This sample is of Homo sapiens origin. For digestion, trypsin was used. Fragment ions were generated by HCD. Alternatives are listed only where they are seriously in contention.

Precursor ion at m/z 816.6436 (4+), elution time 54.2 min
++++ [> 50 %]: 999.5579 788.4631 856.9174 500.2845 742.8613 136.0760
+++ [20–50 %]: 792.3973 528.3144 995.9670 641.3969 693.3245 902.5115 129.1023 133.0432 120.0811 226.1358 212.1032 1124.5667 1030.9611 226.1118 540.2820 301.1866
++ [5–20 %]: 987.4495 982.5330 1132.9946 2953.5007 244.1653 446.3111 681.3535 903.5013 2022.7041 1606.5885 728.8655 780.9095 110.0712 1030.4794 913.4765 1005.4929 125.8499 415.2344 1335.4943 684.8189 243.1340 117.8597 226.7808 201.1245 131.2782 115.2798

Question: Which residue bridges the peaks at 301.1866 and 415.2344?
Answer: The interval measures 114.0478 and matches asparagine (N), residue mass 114.0429.

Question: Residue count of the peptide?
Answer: Its length is 27 residues.

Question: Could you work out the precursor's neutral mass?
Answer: Applying (m/z − 1.00728) × 4 yields 3262.545 Da.

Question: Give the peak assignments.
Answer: y9 at 999.5579 | y7 at 788.4631 | b14++ at 856.9174 | y9++ at 500.2845 | b12++ at 742.8613 | imm(Y) at 136.0760 | b13++ at 792.3973 | y5 at 528.3144 | b16++ at 995.9670 | y6 at 641.3969 | b11++ at 693.3245 | y8 at 902.5115 | y1-H2O at 129.1023 | imm(C(cam)) at 133.0432 | imm(F) at 120.0811 | int(NP) at 212.1032 | y3 at 301.1866 | b16-NH3++ at 987.4495 | y9-NH3 at 982.5330 | b18++ at 1132.9946 | y2 at 244.1653 | imm(H) at 110.0712 | b8 at 1005.4929 | y4 at 415.2344 | b11-NH3++ at 684.8189 | b2 at 243.1340

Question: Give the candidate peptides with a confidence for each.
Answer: EIRKEEYGHNEVVEYDC(+57.02)NPNFIINGPK
Estimated confidence: 0.99

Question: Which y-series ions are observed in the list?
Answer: y2, y3, y4, y5, y6, y7, y8 and y9.

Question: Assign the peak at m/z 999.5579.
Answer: What appears at m/z 999.5579 is y9, namely the last 9 residues (PNFIINGPK), charge 1+.

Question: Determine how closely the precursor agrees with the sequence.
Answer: The expected m/z is 816.6411, making the error +3.1 ppm.

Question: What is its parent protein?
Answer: Complement factor H-related protein 5 (CFHR5, Q9BXR6), residues 221 to 247.